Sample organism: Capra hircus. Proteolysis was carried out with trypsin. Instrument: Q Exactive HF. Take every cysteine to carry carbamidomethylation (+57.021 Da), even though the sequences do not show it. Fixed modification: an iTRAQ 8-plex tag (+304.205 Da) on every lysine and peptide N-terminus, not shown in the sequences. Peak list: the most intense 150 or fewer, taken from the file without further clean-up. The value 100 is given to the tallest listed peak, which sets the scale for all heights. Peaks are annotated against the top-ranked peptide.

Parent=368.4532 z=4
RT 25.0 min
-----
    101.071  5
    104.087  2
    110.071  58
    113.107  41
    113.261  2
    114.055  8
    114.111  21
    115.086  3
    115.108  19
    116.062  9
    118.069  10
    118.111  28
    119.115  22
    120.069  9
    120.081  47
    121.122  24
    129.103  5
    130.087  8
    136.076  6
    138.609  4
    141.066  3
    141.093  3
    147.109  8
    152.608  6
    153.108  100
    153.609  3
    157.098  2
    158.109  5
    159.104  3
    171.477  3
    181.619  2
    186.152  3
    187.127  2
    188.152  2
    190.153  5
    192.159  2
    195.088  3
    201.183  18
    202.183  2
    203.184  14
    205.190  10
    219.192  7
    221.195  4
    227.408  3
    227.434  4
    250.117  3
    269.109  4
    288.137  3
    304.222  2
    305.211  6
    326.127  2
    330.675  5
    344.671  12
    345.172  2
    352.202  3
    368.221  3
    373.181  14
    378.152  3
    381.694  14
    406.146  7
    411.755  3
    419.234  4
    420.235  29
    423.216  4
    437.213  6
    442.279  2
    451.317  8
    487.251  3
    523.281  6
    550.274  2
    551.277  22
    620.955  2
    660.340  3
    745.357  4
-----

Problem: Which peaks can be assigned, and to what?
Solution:
451.317 y1 +K
420.235 b1 +D
551.277 b2 +M
344.671 b3 2+ +H
745.357 b4 +G
373.181 b4 2+
437.213 b5 2+ +Q
523.281 a2
660.340 a3
326.127 internal-MHG
101.071 imm Q
110.071 imm H
305.211 whole tag
113.107 reporter ion
114.111 reporter ion
115.108 reporter ion
118.111 reporter ion
119.115 reporter ion
121.122 reporter ion
345.172 b3 2+ isotope

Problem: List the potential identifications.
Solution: DMHGQFK
Confidence: 0.99

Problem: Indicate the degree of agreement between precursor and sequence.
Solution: Theoretical m/z 368.4550; mass error -5.0 ppm.

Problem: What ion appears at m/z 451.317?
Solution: m/z 451.317 is labelled y1, which refers to the last residue (K), charge 1+.

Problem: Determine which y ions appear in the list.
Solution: y1.